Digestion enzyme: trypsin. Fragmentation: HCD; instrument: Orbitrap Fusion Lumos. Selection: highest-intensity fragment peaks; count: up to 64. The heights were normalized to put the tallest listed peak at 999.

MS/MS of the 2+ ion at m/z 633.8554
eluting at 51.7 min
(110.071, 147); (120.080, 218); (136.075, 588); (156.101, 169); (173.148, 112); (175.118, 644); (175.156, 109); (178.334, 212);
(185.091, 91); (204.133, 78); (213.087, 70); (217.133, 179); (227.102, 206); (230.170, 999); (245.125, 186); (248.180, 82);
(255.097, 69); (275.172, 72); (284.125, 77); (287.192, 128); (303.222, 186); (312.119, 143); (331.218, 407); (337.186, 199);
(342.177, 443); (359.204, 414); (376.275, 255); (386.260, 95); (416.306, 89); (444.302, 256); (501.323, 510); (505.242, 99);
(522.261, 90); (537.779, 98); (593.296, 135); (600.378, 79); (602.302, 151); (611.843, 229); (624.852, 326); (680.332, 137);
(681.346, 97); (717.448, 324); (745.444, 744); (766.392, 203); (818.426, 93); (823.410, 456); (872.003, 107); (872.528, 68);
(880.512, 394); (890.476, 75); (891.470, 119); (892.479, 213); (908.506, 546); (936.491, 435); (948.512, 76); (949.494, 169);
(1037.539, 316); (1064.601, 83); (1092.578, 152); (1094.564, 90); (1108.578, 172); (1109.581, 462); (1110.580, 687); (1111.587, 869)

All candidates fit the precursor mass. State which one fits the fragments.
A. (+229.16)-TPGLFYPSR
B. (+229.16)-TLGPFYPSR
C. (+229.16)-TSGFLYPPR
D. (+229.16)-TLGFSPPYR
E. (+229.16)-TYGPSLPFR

(+229.16)-TLGPFYPSR, labeled B.

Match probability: 0.99
Annotation: {"immonium F": 120.080, "immonium Y": 136.075, "y1": 175.118, "internal PS": 185.091, "intact tag": 230.170, "y2-NH3": 245.125, "a1": 303.222, "b1": 331.218, "y3-NH3": 342.177, "y3": 359.204, "a2": 416.306, "b2": 444.302, "b3": 501.323, "y4-NH3": 505.242, "y4": 522.261, "precursor-H2O^2+": 624.852, "a5": 717.448, "b5": 745.444, "y6": 766.392, "y7": 823.410, "a6": 880.512, "b6": 908.506, "y8": 936.491}